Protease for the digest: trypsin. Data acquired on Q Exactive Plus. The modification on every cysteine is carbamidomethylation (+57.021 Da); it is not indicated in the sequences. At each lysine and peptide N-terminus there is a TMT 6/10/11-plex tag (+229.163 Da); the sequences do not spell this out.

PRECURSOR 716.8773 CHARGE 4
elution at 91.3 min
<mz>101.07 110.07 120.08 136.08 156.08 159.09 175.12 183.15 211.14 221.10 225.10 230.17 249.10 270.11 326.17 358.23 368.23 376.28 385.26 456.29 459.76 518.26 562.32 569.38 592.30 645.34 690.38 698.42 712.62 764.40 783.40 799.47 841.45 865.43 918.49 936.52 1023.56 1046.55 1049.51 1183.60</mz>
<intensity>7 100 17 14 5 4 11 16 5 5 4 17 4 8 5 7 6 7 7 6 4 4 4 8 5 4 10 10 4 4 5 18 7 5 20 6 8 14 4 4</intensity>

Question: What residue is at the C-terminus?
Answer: Arginine, i.e. R.

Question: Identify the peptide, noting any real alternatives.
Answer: QFGQLDQHPIDGYLSHTELAPLR
ID confidence: 99%
Other contenders: -

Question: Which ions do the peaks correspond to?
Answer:
m/z 101.07: immonium Q
m/z 110.07: immonium H
m/z 120.08: immonium F
m/z 136.08: immonium Y
m/z 175.12: y1
m/z 183.15: PI-CO internal
m/z 211.14: PI internal
m/z 225.10: SH internal
m/z 230.17: intact tag
m/z 326.17: PID internal
m/z 358.23: b1
m/z 368.23: y3-NH3
m/z 385.26: y3
m/z 456.29: y4
m/z 459.76: y8-H2O(2+)
m/z 562.32: b3
m/z 569.38: y5
m/z 592.30: b8(2+)
m/z 690.38: b4
m/z 698.42: y6
m/z 712.62: p-NH3(4+)
m/z 783.40: b12(2+)
m/z 799.47: y7
m/z 841.45: y15(2+)
m/z 918.49: b6
m/z 936.52: y8
m/z 1023.56: y9
m/z 1046.55: b7
m/z 1183.60: b8

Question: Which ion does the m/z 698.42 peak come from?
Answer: m/z 698.42 is y6: the last 6 residues (ELAPLR), charge 1+.

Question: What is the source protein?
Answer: SPARC (SPARC, A0A8C0QBE3), residues 234 to 256.